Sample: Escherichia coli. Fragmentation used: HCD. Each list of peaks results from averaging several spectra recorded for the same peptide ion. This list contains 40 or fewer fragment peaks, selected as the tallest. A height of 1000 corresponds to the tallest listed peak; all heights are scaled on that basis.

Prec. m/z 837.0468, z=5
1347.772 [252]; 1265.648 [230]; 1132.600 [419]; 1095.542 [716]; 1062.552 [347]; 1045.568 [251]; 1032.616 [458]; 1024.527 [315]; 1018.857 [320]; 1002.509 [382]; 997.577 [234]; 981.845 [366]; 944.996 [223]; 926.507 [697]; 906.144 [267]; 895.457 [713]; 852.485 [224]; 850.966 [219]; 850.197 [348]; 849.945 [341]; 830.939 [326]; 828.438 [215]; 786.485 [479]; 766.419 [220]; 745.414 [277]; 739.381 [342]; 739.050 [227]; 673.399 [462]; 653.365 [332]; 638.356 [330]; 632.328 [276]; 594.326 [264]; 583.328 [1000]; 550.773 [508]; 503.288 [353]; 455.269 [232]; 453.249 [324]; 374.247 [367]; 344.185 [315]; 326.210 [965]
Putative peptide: ILFLEGLPNLQDLGKLNIGEDVEEMLRSDLALELDGAK
Chance of being right: 90%
Runners-up: -
Modifications: none | Elemental formula: C185H306N46O61S | Share of listed intensity explained: 44% | Bond coverage: 16 of 37 | Taxon: Escherichia coli | Order not fixed by the main ion series: I1-F3, L4-G6, P8-N9, D12-K15, L16-I18, G19-E20, M25-A31, L34-K38
Peaks accounted for: y20++ 1095.542; y16++ 895.457; b7+ 786.485; b6+ 673.399; y31+++ 1132.600; y18++ 1002.509; b3+ 374.247; y27+++ 981.845; y5+ 503.288; y15++ 830.939; int PNLQ 453.249; y28+++ 1024.527; y7+ 745.414; y6+ 632.328; b9+ 997.577; y23++ 1265.648; y17++ 944.996; y14++ 766.419